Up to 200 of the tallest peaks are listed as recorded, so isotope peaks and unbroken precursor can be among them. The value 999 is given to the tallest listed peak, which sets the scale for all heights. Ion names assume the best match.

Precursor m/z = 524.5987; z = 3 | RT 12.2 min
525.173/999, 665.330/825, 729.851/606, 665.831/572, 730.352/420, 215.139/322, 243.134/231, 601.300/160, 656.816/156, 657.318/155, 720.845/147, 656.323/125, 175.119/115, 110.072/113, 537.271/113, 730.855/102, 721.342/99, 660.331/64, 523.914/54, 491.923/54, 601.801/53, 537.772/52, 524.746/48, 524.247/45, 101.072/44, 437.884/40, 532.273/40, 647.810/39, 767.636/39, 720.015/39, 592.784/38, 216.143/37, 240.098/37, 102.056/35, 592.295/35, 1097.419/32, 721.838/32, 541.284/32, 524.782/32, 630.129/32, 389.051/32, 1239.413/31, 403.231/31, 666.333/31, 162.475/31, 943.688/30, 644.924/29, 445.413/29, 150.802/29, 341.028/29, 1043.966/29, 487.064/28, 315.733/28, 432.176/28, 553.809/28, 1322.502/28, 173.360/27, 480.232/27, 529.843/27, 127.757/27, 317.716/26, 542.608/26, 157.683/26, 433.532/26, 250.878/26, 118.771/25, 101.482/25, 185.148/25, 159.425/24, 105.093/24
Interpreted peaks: 175.119 -> y1 +R, 403.231 -> y3 +VE, 532.273 -> y4 +E, 660.331 -> y5 +Q, 537.271 -> y8^2 +RQE, 601.300 -> y9^2 +Q, 665.330 -> y10^2 +Q, 729.851 -> y11^2 +E, 243.134 -> b2 +LE, 592.295 -> y9-H2O^2, 592.784 -> y9-NH3^2, 656.323 -> y10-H2O^2, 656.816 -> y10-NH3^2, 720.845 -> y11-H2O^2, 215.139 -> a2, 541.284 -> internal-QQRQ, 101.072 -> Q immonium, 102.056 -> E immonium, 216.143 -> a2+i, 537.772 -> y8^2+i, 601.801 -> y9^2+i, 657.318 -> y10-NH3^2+i, 665.831 -> y10^2+i, 666.333 -> y10^2+2i, 721.342 -> y11-H2O^2+i, 721.838 -> y11-H2O^2+2i, 730.352 -> y11^2+i, 730.855 -> y11^2+2i
Sequences that fit:
1. LEQQRQEQEVER (99%)
Calculated monoisotopic mass: 1570.7699 Da | Explained intensity: 66% | Species: Homo sapiens | Measured neutral mass: 1570.774 Da | Order not fixed by the main ion series: R5-E7, V10-E11

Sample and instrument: The sample was prepared from Homo sapiens. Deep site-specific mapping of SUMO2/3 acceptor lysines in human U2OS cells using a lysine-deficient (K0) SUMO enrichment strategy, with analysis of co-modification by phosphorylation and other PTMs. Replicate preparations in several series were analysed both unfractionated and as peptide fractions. Sample details: strain: U2OS; material: cells; method: Q Exactive HF; fraction: F0. enzyme=trypsin. Fragmentation type: HCD.